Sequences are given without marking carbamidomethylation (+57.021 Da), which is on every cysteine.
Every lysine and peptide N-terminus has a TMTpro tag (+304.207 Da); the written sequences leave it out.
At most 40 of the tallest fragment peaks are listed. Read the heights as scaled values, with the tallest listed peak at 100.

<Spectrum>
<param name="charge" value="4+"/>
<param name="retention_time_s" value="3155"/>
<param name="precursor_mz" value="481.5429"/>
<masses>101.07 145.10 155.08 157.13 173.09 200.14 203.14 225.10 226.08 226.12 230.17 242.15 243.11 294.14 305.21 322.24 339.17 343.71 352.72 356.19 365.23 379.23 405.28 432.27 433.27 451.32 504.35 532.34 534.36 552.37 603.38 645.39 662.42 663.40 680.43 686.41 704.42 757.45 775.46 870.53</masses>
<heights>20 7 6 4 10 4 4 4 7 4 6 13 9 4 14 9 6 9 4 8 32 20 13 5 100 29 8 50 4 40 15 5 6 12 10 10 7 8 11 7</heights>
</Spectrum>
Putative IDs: {"QVATALQNLQTK": "secure, 99%"}
Chemical formula: C72[13C]14H149N19[15N]4O25
Theoretical neutral mass: 1922.1446 Da
Mass error: -1.1 ppm
Bonds covered: 8 of 11
Neutral mass: 1922.142 Da
Fragment matches: Q immonium (101.07) | int(AT-CO) (145.10) | int(AT-H2O) (155.08) | int(AT) (173.09) | int(LQ) (242.15) | int(QN) (243.11) | cleaved tag (305.21) | int(LQN) (356.19) | a1 (405.28) | b1 (433.27) | y1 (451.32) | a2 (504.35) | b2 (532.34) | y2-H2O (534.36) | y2 (552.37) | b3 (603.38) | y3-H2O (662.42) | y3-NH3 (663.40) | y3 (680.43) | b4-H2O (686.41) | b4 (704.42) | b5-H2O (757.45) | b5 (775.46) | b6-H2O (870.53)

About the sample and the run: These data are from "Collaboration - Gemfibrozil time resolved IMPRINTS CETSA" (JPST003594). Species sampled: Homo sapiens. Sample conditions: strain: PC3; fraction: 18. Protease used: trypsin. Mass spectrometer: Q Exactive. Fragmentation method: HCD.